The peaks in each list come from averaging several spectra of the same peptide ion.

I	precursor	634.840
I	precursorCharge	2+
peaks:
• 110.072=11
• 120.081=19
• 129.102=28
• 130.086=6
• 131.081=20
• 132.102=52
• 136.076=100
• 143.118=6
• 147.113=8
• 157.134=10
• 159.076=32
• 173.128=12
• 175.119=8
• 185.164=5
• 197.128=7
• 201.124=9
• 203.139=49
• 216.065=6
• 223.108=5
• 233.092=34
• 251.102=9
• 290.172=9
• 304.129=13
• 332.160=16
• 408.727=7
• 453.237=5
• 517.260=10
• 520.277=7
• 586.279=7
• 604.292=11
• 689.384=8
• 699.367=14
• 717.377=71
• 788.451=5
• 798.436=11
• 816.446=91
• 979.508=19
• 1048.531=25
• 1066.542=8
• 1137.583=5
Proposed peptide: KSTAESIVYSAL
Match confidence: near certain
Explained intensity: 81%; Cleavages seen: 7 of 11; From protein: Small ribosomal subunit protein uS7 (rpsG, P02359); Location: 36-47; Organism: Escherichia coli; Residues the ladder does not order: K1-E5
Ions assigned: 136.076 is immonium Y; 816.446 is b8; 717.377 is b7; 132.102 is y1; 203.139 is y2; 233.092 is int(YS-H2O); 159.076 is int(SA); 1048.531 is b10-H2O; 131.081 is int(SA-CO); 979.508 is b9; 699.367 is b7-H2O; 173.128 is int(SI-CO); 798.436 is b8-H2O; 604.292 is b6; 517.260 is b5; 251.102 is int(YS); 201.124 is int(SI); 290.172 is y3; 689.384 is a7; 1066.542 is b10; 586.279 is b6-H2O; 408.727 is b8++; 223.108 is int(YS-CO); 453.237 is y4; 1137.583 is b11; 788.451 is a8

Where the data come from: The sample was sourced from Escherichia coli. The data were collected using HCD fragmentation.